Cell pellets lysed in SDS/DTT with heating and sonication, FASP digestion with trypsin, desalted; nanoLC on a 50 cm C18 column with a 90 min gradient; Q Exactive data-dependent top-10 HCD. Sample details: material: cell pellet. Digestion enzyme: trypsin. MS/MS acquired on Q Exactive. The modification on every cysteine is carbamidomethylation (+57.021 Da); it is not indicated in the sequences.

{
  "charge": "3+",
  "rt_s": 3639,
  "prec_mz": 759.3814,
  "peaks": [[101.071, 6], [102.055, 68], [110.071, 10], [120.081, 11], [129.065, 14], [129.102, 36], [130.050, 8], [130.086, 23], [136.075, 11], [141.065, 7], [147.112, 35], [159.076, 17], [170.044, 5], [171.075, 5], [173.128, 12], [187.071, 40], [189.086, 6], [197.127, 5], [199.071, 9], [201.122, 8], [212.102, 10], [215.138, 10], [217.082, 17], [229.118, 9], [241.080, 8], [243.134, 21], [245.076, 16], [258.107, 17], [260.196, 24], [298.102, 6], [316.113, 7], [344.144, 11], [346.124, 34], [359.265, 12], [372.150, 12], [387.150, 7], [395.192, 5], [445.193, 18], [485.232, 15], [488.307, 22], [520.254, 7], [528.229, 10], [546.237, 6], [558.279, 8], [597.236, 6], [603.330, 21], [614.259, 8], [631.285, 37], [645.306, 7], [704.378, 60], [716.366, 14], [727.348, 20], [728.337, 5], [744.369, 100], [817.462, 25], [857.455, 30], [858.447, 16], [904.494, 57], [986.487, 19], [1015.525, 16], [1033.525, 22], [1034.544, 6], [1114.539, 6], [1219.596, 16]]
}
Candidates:
1) KMNEQIIEAGEESLTDEVIK: near certain
Theoretical neutral mass: 2275.1253 Da | Precursor error: -1.3 ppm | Cleavages seen: 15 of 19 | Protein match: Uncharacterized protein (HMPREF9195_01359, A0AA87TGH2) | Residues: 179-198
Annotation:
- b6, 744.369
- E immonium, 102.055
- y6, 704.378
- y8, 904.494
- int GE, 187.071
- b5, 631.285
- y1-H2O, 129.102
- y1, 147.112
- int EES, 346.124
- b7, 857.455
- y7, 817.462
- y2, 260.196
- y1-NH3, 130.086
- y4, 488.307
- y9, 1033.525
- int IE, 243.134
- y5, 603.330
- b6-NH3, 727.348
- b8, 986.487
- int TDEV, 445.193
- int ES, 217.082
- int GE-CO, 159.076
- int EQ, 258.107
- int DE, 245.076
- y11, 1219.596
- y9-H2O, 1015.525
- b8-NH3 2+, 485.232
- int AG, 129.065
- int NEQ, 372.150
- int SL-CO, 173.128
- y3, 359.265
- int DEV, 344.144
- int LT, 215.138
- int EV, 229.118
- int ES-H2O, 199.071
- b5-NH3, 614.259
- int SL, 201.122
- b9-H2O 2+, 520.254
- int GEE, 316.113
- int EAGE, 387.150
- int GEE-H2O, 298.102
- b10, 1114.539
- Q immonium, 101.071
- int ES-CO, 189.086
- int LT-H2O, 197.127